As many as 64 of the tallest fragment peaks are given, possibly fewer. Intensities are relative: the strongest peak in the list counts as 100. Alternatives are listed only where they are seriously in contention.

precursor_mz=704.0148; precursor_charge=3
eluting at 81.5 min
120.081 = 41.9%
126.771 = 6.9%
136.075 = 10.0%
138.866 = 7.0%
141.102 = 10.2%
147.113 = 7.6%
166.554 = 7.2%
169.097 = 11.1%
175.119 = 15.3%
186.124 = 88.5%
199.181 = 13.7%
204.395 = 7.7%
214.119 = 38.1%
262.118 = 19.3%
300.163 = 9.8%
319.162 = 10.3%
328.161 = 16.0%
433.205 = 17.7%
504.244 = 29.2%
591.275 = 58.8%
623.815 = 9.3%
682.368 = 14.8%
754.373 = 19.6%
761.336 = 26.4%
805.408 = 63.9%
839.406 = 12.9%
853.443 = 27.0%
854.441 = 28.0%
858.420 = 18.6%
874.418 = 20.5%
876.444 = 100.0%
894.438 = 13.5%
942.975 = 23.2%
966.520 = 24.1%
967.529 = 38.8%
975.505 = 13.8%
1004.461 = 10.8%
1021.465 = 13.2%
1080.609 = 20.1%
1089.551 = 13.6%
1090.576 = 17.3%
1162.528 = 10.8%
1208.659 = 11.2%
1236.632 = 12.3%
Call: NVTTSEEIFNVATISANGDK
Posterior probability: 0.99
Chemical formula: C89H144N24O35 | Monoisotopic mass: 2109.0226 Da | Precursor error: -0.0 ppm | Cleavages seen: 12 of 19 | From protein: Heat shock protein HSP60 (HSP60, A0A125YNH2) | Observed mass: 2109.023 Da
Fragment ions: y9+ = 876.444, a2+ = 186.124, y8+ = 805.408, y6+ = 591.275, Imm-F = 120.081, b2+ = 214.119, y5+ = 504.244, b7+ = 761.336, b8+ = 874.418, int FN = 262.118, y4+ = 433.205, y10+ = 975.505, y11+ = 1089.551, y16-NH3++ = 839.406, y12+ = 1236.632, b9-NH3+ = 1004.461, y3+ = 319.162, y1+ = 147.113

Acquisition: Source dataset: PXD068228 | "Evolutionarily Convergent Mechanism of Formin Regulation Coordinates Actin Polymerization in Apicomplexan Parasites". Taxon: Toxoplasma gondii ME49. The sample: strain: ME49; extract: in-gel tryptic digest. Proteins were proteolysed with trypsin. The instrument used was Orbitrap Eclipse.